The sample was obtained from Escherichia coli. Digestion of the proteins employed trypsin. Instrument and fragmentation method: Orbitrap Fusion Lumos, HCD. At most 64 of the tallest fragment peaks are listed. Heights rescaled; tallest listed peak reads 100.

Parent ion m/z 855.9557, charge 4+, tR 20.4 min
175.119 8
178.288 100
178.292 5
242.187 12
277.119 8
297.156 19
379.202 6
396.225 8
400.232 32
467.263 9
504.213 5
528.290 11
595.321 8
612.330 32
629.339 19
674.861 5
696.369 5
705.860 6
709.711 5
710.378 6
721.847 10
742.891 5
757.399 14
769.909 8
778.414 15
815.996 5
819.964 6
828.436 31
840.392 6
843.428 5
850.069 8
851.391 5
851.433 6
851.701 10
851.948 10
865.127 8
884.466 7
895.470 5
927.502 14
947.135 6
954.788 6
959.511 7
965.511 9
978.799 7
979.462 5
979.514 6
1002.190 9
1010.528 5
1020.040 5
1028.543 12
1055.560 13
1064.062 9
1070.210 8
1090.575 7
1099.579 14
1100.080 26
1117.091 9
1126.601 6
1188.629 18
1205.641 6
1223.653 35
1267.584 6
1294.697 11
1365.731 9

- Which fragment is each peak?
  1223.653 y11+; 612.330 y11++; 400.232 y3+; 828.436 y7+; 1100.080 b22++ 13C; 629.339 y5+; 297.156 internal PQA; 1188.629 b11+; 778.414 b15++; 1099.579 b22++; 757.399 y6+; 927.502 y8+; 1055.560 y9+; 1028.543 b20++; 1294.697 y12+; 528.290 y4+; 851.701 precursor-NH3++++; 851.948 precursor-NH3++++ 13C; 1117.091 y22++; 1064.062 b21++; 1365.731 y13+; 467.263 internal PQAAV; 175.119 y1+; 595.321 internal PAQVAQ; 277.119 b2+; 396.225 internal PAQV; 1090.575 b22-H2O++; 1126.601 y10+; 379.202 y6++; 1205.641 y11-H2O+; 742.891 b14++

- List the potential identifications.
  {"FEVGTKPVTQTPQAAVTSNVAAPAQVAQTQPQR": 0.99}

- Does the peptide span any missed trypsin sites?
  No missed sites.

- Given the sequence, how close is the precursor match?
  Error in ppm: +4.1 (calculated m/z 855.9522).